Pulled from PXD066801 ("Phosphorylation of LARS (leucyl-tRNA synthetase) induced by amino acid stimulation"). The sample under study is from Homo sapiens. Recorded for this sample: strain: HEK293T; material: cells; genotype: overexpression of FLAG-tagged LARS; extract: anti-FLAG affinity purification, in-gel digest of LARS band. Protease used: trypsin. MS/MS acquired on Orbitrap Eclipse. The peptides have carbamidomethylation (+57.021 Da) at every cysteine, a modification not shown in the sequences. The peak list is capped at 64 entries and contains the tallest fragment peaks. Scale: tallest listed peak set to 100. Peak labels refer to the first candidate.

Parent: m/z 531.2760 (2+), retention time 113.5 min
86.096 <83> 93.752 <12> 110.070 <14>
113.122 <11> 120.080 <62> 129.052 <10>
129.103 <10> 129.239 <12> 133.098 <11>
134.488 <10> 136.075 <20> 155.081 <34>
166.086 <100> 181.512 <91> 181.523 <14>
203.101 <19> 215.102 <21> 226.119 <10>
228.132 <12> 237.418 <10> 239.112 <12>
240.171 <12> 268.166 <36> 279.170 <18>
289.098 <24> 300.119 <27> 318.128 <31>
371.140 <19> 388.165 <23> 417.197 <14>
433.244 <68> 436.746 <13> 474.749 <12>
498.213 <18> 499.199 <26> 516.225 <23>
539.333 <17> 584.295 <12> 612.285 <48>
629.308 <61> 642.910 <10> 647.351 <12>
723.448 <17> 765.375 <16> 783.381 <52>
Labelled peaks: 166.086 (y1 +F), 279.170 (y2 +L), 433.244 (y4 +PG), 228.132 (b2 +QV), 388.165 (b3 +C), 516.225 (b4 +Q), 629.308 (b5 +L), 783.381 (b7 +PG), 371.140 (b3-NH3), 498.213 (b4-H2O), 499.199 (b4-NH3), 612.285 (b5-NH3), 765.375 (b7-H2O), 155.081 (internal PG), 268.166 (internal LPG), 289.098 (internal CQ), 86.096 (L/I immonium), 120.080 (F immonium)
Candidate peptides:
#1 QVCQLPGLF	confident, 99%
PTMs: only the fixed ones; Elemental formula: C48H76N12O13S; Monoisotopic mass: 1060.5376 Da; Explained intensity: 61%; Bonds covered: 6 of 8; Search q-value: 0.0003; Protein's organism: Homo sapiens; Neutral mass: 1060.537 Da